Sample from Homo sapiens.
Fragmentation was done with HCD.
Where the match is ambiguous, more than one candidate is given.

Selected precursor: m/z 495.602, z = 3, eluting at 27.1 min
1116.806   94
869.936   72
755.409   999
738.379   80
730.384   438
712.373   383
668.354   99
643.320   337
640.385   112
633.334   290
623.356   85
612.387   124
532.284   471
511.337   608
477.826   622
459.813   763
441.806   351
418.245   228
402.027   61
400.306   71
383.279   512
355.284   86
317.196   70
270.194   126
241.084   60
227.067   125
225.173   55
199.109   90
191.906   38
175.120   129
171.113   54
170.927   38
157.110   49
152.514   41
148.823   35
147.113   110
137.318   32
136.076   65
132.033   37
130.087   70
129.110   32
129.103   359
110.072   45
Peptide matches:
* RILQEDPTNTAAR, probability 99%
Mods: none
Chemical formula: C61H105N21O22
Matched intensity: 58%
Bond coverage: 10 of 12
Protein match: ER membrane protein complex subunit 2 (EMC2, Q15006)
Protein positions: 112-124
Organism: Homo sapiens
Measured neutral mass: 1483.784 Da
Annotated peaks:
y1	175.12
y3	317.20
y4	418.25
y5	532.28
y6	633.33
y7	730.38
b2	270.19
b3	383.28
b4	511.34
b5	640.39
b6	755.41
y1-18	157.11
y7-18	712.37
b5-17	623.36
b6-17	738.38
a3	355.28
a5	612.39
int PT-28	171.11
int PT	199.11